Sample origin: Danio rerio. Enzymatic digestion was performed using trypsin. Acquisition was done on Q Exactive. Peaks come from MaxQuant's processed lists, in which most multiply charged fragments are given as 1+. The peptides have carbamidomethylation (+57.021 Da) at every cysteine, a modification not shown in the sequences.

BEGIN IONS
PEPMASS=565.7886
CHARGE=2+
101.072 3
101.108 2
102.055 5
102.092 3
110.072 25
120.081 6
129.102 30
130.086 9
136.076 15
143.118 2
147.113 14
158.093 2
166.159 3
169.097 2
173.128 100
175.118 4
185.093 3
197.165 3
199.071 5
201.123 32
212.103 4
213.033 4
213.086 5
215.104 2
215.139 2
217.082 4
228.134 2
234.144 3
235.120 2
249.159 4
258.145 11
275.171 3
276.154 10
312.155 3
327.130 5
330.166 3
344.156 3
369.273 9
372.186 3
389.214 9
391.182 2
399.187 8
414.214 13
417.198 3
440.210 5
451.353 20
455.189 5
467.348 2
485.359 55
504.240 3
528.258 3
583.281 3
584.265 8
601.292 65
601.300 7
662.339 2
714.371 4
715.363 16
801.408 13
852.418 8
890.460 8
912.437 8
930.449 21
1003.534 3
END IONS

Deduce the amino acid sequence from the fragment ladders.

The neutral mass is 1129.563 Da for the 2+ precursor at m/z 565.7886.

y fragments, read from the C-terminus, starting with one water and one proton (19.018):
y1 147.113: +128.095 = K
y2 275.171: +128.058 = Q
y3 389.214: +114.043 = N
y4 504.240: +115.026 = D
y5 601.292: +97.052 = P
y6 714.371: +113.079 = L/I
y7 801.408: +87.037 = S
y8 930.449: +129.041 = E
Gap between the last y ion and the whole peptide (MH+): 200.12 = a gap that fits L/I + S, or T + V (order open)

Reading from the N-terminal end, the b series starts at a proton (1.007):
b2 201.123: +200.116 = a gap that fits L/I + S, or T + V (order open)
b3 330.166: +129.043 = E
b4 417.198: +87.032 = S

The steps fix {200.116}ESLPDNQK, where a mass stands for residues that they leave open. Mass does not tell L from I, so L stands for either.

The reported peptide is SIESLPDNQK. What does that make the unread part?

The gap of 200.116 is SI, calculated 200.116.
Whole peptide: calculated 1129.562 Da, measured 1129.563.

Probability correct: 99%
Annotated peaks: 101.072 = imm Q, 101.108 = imm K, 102.055 = imm E, 129.102 = y1-18, 130.086 = y1-17, 147.113 = y1, 173.128 = a2, 185.093 = int(PD-28), 199.071 = int(ES-18), 201.123 = b2, 213.086 = int(PD), 217.082 = int(ES), 258.145 = y2-17, 275.171 = y2, 312.155 = b3-18, 327.130 = int(PDN), 330.166 = b3, 372.186 = y3-17, 389.214 = y3, 399.187 = b4-18, 417.198 = b4, 440.210 = int(LPDN), 455.189 = int(PDNQ), 504.240 = y4, 583.281 = y5-18, 584.265 = y5-17, 601.292 = y5, 714.371 = y6, 801.408 = y7, 912.437 = y8-18, 930.449 = y8